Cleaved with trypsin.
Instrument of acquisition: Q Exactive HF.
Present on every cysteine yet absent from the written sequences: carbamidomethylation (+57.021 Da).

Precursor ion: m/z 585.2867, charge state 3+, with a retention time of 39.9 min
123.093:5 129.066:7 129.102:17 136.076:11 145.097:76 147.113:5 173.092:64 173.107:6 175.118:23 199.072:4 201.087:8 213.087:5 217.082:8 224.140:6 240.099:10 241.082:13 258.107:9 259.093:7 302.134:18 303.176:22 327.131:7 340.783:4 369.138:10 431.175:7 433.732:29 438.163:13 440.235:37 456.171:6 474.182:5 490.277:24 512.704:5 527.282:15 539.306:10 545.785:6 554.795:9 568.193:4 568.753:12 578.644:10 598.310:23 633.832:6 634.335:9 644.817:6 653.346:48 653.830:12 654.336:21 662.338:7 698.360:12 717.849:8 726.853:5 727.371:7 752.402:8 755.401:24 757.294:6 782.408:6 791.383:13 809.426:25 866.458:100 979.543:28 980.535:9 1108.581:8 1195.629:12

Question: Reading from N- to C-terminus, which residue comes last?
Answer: R, arginine.

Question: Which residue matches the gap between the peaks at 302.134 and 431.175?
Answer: For a gap of 129.041, the match is glutamate (E), with residue mass 129.043.

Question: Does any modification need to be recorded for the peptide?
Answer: No, there is none to report.

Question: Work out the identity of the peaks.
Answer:
866.458  y8
145.097  a2
173.092  b2
653.346  y5
440.235  y3
433.732  y8++
979.543  y9
809.426  y7
490.277  y9++
598.310  y11++
175.118  y1
303.176  y2
302.134  b3
791.383  y14++
241.082  internal EE-H2O
653.830  y12-NH3++
240.099  internal EQ-H2O
539.306  y4
258.107  internal EQ
554.795  y10++
1108.581  y10
217.082  internal SE
717.849  y13-H2O++
201.087  internal AE
431.175  b4
662.338  y12++
259.093  internal EE
545.785  y10-H2O++
757.294  b7-H2O
726.853  y13++
474.182  internal EEQS
199.072  internal SE-H2O

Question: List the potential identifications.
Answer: TAEEQSEIGGVNVHQR (99%)

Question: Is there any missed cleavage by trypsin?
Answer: No missed cleavages.